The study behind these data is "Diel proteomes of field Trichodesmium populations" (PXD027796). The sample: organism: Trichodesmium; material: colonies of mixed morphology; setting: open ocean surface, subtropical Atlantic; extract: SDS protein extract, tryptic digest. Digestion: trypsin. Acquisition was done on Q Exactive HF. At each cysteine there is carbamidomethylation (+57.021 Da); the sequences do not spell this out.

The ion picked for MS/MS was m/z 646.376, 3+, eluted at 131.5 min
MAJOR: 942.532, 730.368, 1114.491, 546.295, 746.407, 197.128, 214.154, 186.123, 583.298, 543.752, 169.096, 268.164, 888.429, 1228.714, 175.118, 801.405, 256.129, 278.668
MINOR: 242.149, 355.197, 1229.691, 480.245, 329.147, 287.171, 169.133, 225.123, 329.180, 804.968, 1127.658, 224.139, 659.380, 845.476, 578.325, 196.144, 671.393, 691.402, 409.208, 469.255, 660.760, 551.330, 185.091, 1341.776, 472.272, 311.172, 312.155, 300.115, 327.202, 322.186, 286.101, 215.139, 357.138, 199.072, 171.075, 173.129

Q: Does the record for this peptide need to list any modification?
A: None.

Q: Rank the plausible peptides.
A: QLSPAVITGKPVSIGGSLGR [almost certain, 99%]

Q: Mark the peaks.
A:
175.118,y1
546.295,y6
659.380,y7
746.407,y8
845.476,y9
942.532,y10
1127.658,y12
1341.776,y14
671.393,y14^2
804.968,y17^2
242.149,b2
329.180,b3
224.139,b2-H2O
225.123,b2-NH3
311.172,b3-H2O
312.155,b3-NH3
409.208,b4-NH3
480.245,b5-NH3
578.325,b6-H2O
691.402,b7-H2O
214.154,a2
169.096,int PA
169.133,int PV-CO
185.091,int SP
186.123,int GK
197.128,int PV
215.139,int IT
256.129,int SPA
268.164,int PAV
287.171,int TGK
355.197,int SPAV

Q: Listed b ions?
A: b2 and b3.

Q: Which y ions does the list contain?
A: y1, y6, y7, y8, y9, y10, y12, y14 and y17.

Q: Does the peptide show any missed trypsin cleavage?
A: None were missed.

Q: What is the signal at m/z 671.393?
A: m/z 671.393 = y14^2; the last 14 residues (ITGKPVSIGGSLGR), charge 2+.